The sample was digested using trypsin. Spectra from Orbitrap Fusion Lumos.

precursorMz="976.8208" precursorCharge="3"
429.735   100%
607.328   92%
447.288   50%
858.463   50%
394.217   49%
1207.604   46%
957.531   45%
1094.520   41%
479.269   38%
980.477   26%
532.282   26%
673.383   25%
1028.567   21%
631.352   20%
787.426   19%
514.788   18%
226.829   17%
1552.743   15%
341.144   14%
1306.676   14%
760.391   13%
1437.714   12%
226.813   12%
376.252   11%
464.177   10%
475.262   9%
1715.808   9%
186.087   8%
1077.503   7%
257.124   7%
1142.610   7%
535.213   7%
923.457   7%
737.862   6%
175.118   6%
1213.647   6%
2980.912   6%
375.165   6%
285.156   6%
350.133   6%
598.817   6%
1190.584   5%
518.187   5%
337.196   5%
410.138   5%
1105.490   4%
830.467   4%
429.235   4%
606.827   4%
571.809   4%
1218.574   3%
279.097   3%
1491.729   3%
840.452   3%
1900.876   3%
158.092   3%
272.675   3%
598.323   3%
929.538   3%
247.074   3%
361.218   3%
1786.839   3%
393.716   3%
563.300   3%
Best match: (tmtpro)-AAPENAVANAYDMVINGYEVGGGSVR
Certainty: 99%
Theoretical neutral mass: 2927.4408 Da | Error: -0.1 ppm | Neutral mass: 2927.441 Da | Order taken from the database: P3-E4, S24-V25
Labelled peaks: y1-NH3 158.092; y1 175.118; int NA 186.087; int DM 247.074; int ANA 257.124; int YD 279.097; int NAV 285.156; int PEN 341.144; int AYD 350.133; y3 361.218; b1 376.252; int YDM 410.138; b2 447.288; int NAYD 464.177; y5 475.262; y6 532.282; y7 631.352; b4 673.383; y8 760.391; b5 787.426; a6 830.467; b6-H2O 840.452; b6 858.463; y9 923.457; a7 929.538; b7 957.531; y10 980.477; b8 1028.567; y11-NH3 1077.503; y11 1094.520; b9 1142.610; y12-NH3 1190.584; y12 1207.604; b10 1213.647; y13 1306.676; y14 1437.714; b12 1491.729; y15 1552.743; y16 1715.808; y17 1786.839; y18 1900.876